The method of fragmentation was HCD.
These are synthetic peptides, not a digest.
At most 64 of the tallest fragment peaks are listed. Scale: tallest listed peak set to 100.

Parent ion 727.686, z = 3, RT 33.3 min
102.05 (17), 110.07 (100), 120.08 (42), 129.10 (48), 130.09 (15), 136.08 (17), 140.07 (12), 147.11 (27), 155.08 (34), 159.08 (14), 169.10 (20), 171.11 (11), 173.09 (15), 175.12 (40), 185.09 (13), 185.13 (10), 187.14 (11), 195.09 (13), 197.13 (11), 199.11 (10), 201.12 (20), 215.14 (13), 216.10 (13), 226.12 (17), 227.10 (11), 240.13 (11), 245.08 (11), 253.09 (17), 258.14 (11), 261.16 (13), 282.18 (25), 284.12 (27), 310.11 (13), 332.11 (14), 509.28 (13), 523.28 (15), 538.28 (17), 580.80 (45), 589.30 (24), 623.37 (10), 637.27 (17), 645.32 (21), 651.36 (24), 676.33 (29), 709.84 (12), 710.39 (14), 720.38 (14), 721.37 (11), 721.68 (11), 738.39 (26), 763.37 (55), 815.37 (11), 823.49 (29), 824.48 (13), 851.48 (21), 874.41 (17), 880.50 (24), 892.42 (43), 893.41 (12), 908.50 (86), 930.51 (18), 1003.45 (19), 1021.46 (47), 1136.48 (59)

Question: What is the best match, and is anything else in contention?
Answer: RSFFISLGHDEESSGTGAQR
ID confidence: almost certain, 99%
Close rivals: nothing close

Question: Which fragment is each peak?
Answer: y1 (175.12), y6 (589.30), y7 (676.33), y8 (763.37), y9 (892.42), y10 (1021.46), y11 (1136.48), y12^2 (637.27), b4 (538.28), b5 (651.36), b6 (738.39), b7 (851.48), b8 (908.50), b9^2 (523.28), b10^2 (580.80), b11^2 (645.32), b12^2 (709.84), y9-H2O (874.41), y10-H2O (1003.45), b6-H2O (720.38), b6-NH3 (721.37), a5 (623.37), a8 (880.50), precursor-H2O^3 (721.68), int. GT (159.08), int. LG (171.11), int. GH (195.09), int. IS (201.12), int. GTG (216.10), int. SLG-H2O (240.13), int. DE (245.08), int. HD (253.09), int. SLG (258.14), int. GHD (310.11), immonium E (102.05), immonium H (110.07), immonium F (120.08)